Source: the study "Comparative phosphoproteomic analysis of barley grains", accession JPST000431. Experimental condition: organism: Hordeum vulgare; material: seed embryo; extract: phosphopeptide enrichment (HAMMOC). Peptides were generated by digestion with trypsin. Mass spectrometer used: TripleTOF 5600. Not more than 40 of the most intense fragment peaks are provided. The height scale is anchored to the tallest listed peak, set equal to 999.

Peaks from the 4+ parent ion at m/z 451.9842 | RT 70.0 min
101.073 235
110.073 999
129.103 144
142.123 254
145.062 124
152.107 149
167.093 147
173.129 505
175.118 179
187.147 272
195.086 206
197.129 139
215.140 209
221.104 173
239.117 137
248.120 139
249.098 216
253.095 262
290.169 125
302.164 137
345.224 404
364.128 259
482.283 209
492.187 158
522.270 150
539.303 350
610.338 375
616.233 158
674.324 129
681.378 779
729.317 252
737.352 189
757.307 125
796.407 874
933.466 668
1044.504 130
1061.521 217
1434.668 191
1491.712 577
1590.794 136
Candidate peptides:
1. LTVGSGTQQHDAAGHGIR (good)
Mods: none
Mass error: +5.6 ppm
Explained intensity: 68%
Backbone bonds with an ion: 13 of 17
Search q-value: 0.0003
Assignments:
ion	m/z
imm. H	110.073
int(GH-CO)	167.093
y1	175.118
a2	187.147
int(GH)	195.086
b2-H2O	197.129
b2	215.140
y3	345.224
y4	482.283
y5-NH3	522.270
y5	539.303
y6	610.338
y13 2+	674.324
y7	681.378
y15-H2O 2+	737.352
y8	796.407
y9	933.466
y10-NH3	1044.504
y10	1061.521
y14	1434.668
y15	1491.712
y16	1590.794